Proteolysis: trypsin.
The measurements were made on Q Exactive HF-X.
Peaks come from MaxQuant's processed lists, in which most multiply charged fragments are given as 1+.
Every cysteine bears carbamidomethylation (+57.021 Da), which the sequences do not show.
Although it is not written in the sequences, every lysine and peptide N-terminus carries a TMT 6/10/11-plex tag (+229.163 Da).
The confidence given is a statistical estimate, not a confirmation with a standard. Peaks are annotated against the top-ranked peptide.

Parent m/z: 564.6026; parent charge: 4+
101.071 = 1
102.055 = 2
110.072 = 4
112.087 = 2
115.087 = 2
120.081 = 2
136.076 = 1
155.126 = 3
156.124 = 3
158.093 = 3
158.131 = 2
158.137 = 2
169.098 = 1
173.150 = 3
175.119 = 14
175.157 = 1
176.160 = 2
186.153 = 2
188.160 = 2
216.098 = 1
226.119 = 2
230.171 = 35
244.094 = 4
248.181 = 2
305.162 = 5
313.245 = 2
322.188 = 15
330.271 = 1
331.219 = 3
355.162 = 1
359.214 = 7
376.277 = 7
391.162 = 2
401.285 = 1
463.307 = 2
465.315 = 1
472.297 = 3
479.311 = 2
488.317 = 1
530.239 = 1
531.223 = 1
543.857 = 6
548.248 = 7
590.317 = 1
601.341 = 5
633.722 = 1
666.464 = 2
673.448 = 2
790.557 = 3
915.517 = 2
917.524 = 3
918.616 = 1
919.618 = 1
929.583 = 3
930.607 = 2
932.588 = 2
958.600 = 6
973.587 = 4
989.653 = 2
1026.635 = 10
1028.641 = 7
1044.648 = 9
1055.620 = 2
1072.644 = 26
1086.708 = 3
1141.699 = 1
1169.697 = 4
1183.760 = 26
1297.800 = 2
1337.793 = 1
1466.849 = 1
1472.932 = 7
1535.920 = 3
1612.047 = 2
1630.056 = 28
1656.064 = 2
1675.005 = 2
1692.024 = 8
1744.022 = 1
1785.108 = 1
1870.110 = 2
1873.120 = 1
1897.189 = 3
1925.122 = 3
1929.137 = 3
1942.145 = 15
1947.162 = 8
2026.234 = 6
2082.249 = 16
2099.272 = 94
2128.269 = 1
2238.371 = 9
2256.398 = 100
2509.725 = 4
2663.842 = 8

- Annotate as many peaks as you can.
  y(1)+ at 376.277; y(3)+ at 790.557; y(4)+ at 918.616; y(5)+ at 989.653; y(6)+ at 1086.708; y(6)++ at 543.857; y(7)+ at 1183.760; y(8)+ at 1297.800; y(11)+ at 1897.189; b(1)+ at 359.214; b(2)+ at 472.297; b(3)+ at 601.341; b(4)+ at 958.600; b(5)+ at 1072.644; b(6)+ at 1169.697; b(8)+ at 1337.793; b(5)-NH3+ at 1055.620; a(1)+ at 331.219; a(4)+ at 930.607; a(5)+ at 1044.648; a(6)+ at 1141.699; imm(Q) at 101.071; imm(E) at 102.055; tag ion at 230.171; y(4)+ isotope at 919.618

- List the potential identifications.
  EIEKNPPAQGKK - high

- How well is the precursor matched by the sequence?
  The computed m/z is 564.6028; the error is therefore -0.3 ppm.